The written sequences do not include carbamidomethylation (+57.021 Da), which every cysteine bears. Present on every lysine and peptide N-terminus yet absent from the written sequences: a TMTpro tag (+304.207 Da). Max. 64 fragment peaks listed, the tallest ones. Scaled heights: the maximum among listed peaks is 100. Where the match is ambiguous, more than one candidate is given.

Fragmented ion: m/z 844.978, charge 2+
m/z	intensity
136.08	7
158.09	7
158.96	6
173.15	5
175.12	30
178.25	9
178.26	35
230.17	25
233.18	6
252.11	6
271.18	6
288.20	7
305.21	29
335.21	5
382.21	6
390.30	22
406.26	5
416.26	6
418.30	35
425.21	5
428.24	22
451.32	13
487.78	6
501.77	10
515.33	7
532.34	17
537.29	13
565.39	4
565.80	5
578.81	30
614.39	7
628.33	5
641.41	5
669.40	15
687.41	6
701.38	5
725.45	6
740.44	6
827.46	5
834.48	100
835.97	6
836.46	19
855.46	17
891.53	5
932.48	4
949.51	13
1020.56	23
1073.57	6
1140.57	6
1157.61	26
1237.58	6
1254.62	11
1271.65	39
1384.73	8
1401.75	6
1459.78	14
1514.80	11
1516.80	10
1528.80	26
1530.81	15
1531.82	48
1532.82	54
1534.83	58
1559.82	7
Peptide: INHADFATVQLR
Estimated confidence: 0.99
Other contenders: none found
Modified residues: only the fixed ones
Formula: C69[13C]7H122N20[15N]2O21
Calculated monoisotopic mass: 1687.9330 Da
Intensity explained: 55%
Cleavages seen: 11 of 11
Organism: Mus musculus
Observed mass: 1687.941 Da
Interpreted peaks: 158.09 = y1-NH3; 175.12 = y1; 252.11 = NH internal; 271.18 = y2-NH3; 288.20 = y2; 305.21 = whole tag; 335.21 = y6-H2O^2; 390.30 = a1; 416.26 = y3; 418.30 = b1; 501.77 = b6^2; 515.33 = y4; 532.34 = b2; 537.29 = b7^2; 578.81 = b8-H2O^2; 641.41 = a3; 669.40 = b3; 687.41 = y6; 701.38 = b10^2; 740.44 = b4; 834.48 = y7; 835.97 = p-H2O^2; 836.46 = p-NH3^2; 855.46 = b5; 932.48 = y8-NH3; 949.51 = y8; 1020.56 = y9; 1073.57 = b7; 1157.61 = y10; 1254.62 = y11-NH3; 1271.65 = y11; 1384.73 = b10-NH3; 1401.75 = b10

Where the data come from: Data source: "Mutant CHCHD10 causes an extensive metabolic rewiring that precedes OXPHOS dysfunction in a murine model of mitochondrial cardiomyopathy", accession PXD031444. Taxon: Mus musculus. The sample: material: heart. For digestion, trypsin was used. Fragmentation was carried out by HCD, with Orbitrap Fusion Lumos as the instrument.